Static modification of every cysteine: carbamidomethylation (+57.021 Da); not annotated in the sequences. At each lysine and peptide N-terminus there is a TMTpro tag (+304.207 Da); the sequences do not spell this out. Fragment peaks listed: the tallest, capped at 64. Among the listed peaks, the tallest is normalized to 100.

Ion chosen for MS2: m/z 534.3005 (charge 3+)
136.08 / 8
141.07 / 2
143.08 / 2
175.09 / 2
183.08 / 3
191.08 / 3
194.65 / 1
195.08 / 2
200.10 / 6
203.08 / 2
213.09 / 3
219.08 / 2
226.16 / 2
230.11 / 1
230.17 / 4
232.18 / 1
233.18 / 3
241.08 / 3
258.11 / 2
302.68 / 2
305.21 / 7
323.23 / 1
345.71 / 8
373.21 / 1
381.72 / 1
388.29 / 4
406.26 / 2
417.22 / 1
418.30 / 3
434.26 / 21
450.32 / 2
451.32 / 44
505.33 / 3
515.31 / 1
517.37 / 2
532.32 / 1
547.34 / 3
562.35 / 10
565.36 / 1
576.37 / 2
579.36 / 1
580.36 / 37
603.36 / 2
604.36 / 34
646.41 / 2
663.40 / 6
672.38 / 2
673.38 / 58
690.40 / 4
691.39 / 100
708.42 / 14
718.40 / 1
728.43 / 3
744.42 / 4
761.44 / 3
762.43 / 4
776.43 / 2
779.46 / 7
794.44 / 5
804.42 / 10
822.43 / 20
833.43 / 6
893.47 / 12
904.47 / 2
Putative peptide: EVASMAQEK (99%)
Chemical formula: C56[13C]14H119N13[15N]4O22S | Calculated monoisotopic mass: 1599.8787 Da | Protein match: 2-oxoisovalerate dehydrogenase subunit beta, mitochondrial (Bckdhb, P35738) | Observed mass: 1599.880 Da | Order not fixed by the main ion series: V2-A3
What each peak is:
int MA-CO: 175.09
int SM-CO: 191.08
int AQ: 200.10
int MA: 203.08
int SM: 219.08
y1++: 226.16
int QE-CO: 230.11
int QE: 258.11
tag ion: 305.21
y3-H2O++: 345.71
y4-NH3++: 381.72
a1+: 406.26
b1+: 434.26
y1+: 451.32
a2+: 505.33
b2-H2O+: 515.31
y2-H2O+: 562.35
a3+: 576.37
y2+: 580.36
b3+: 604.36
a4+: 663.40
b4-H2O+: 673.38
b4+: 691.39
y3+: 708.42
y4-NH3+: 762.43
y4+: 779.46
a5+: 794.44
b5-H2O+: 804.42
b5+: 822.43
b6+: 893.47

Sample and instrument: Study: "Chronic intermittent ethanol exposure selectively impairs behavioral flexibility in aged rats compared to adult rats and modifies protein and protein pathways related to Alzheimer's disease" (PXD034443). Sampled organism(s): Rattus norvegicus. The peptides result from digestion with trypsin. MS instrument: Q Exactive HF.